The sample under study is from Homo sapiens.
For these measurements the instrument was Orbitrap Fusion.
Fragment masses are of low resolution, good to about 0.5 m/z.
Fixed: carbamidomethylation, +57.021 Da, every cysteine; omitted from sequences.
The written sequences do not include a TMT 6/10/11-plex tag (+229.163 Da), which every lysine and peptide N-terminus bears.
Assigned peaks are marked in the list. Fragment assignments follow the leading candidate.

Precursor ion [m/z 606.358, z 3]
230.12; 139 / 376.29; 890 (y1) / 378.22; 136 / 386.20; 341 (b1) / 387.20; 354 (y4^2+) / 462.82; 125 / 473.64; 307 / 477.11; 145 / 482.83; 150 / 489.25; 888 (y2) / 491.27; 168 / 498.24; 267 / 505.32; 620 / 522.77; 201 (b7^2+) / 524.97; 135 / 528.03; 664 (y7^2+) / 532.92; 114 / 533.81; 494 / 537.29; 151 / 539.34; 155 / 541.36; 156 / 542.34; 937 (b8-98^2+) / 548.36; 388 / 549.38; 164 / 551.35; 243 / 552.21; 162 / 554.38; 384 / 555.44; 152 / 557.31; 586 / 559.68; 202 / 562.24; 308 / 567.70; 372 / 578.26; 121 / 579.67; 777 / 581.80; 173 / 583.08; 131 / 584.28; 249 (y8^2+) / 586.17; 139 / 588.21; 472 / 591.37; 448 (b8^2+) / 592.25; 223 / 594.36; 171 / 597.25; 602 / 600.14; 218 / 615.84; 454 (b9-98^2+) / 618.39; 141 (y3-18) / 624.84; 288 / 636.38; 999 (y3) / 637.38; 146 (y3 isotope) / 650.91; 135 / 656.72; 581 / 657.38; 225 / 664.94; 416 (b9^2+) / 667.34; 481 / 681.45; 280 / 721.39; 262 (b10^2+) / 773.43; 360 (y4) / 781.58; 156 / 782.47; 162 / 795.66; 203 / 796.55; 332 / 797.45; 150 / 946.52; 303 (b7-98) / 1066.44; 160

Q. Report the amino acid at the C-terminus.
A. The residue is lysine (K).

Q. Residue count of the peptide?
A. Peptide length = 11 residues.

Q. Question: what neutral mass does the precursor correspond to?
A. 1816.052 Da, found by subtracting 1.00728 from the m/z and multiplying the difference by 3.

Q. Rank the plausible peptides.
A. RPS[Phospho]LPALHFIK
Match confidence: very high, 99%

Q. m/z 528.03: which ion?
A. The peak at m/z 528.03 belongs to y7^2+, i.e. the last 7 residues (PALHFIK), charge 2+.

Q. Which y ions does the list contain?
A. y1, y2, y3, y4, y7 and y8.

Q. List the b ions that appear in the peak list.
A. b1, b7, b8, b9 and b10.